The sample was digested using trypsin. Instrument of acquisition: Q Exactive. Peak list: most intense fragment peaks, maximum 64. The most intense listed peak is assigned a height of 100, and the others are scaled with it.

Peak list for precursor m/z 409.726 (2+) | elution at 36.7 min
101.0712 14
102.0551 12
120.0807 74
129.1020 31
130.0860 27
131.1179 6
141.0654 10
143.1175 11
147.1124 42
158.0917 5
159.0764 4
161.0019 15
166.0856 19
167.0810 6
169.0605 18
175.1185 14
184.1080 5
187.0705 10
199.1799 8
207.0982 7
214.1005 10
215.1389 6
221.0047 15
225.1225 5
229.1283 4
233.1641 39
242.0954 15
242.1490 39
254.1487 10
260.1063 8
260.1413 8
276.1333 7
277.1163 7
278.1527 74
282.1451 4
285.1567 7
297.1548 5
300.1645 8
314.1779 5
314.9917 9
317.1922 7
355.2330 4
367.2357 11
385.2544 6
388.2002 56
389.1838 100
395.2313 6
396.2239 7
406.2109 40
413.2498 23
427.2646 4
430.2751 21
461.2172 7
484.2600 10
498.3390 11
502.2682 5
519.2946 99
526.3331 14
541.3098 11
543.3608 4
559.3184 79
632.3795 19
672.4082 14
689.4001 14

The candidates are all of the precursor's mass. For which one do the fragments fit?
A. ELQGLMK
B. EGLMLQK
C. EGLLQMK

The answer is EGLLQMK, option C. Matched ions (b and y): 3 for A, 5 for B and 7 for C.

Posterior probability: 0.99
Peaks accounted for:
| m/z | ion |
|---|---|
| 147.1124 | y1+ |
| 278.1527 | y2+ |
| 406.2109 | y3+ |
| 519.2946 | y4+ |
| 632.3795 | y5+ |
| 689.4001 | y6+ |
| 187.0705 | b2+ |
| 129.1020 | y1-H2O+ |
| 130.0860 | y1-NH3+ |
| 260.1413 | y2-H2O+ |
| 388.2002 | y3-H2O+ |
| 389.1838 | y3-NH3+ |
| 502.2682 | y4-NH3+ |
| 169.0605 | b2-H2O+ |
| 282.1451 | b3-H2O+ |
| 395.2313 | b4-H2O+ |
| 102.0551 | a1+ |
| 159.0764 | a2+ |
| 355.2330 | internal LLQ |
| 101.0712 | imm. Q |